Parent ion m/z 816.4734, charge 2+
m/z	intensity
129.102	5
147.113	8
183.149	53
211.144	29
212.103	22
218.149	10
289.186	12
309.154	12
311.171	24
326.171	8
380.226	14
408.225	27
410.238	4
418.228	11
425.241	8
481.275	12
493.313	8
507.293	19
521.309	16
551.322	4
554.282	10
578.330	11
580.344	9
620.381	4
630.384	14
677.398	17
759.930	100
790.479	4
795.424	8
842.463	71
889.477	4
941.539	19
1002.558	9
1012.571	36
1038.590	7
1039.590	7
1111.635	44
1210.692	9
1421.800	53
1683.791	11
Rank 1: LPPNVVAVPDLVEAAK
Confidence: 0.99
Precursor error: +1.7 ppm
Cleavages seen: 12 of 15
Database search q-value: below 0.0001
Protein match: Glycerol-3-phosphate dehydrogenase [NAD(+)], cytoplasmic (Gpdh1, P13706)
Protein positions: 70-85
Peak labels: 147.11 -> y_1, 218.15 -> y_2, 289.19 -> y_3, 418.23 -> y_4, 630.38 -> y_6, 842.46 -> y_8, 941.54 -> y_9, 1012.57 -> y_10, 1111.64 -> y_11, 1210.69 -> y_12, 1421.80 -> y_14, 759.93 -> y_15 2+, 211.14 -> b_2, 521.31 -> b_5, 620.38 -> b_6, 790.48 -> b_8, 1002.56 -> b_10, 129.10 -> y_1-H2O, 183.15 -> a_2, 493.31 -> a_5, 212.10 -> internal PN, 309.15 -> internal PPN, 311.17 -> internal PNV, 326.17 -> internal PDL, 408.23 -> internal PPNV, 410.24 -> internal PNVV, 425.24 -> internal VPDL, 481.28 -> internal PNVVA, 507.29 -> internal PPNVV, 554.28 -> internal PDLVE, 578.33 -> internal PPNVVA, 580.34 -> internal PNVVAV

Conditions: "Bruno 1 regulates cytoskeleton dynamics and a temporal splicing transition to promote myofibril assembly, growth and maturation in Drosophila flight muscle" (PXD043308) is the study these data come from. Sample origin: Drosophila melanogaster. Sample conditions: material: flight muscle. Enzymatic digestion was performed using trypsin. Which instrument and fragmentation? Q Exactive HF and HCD.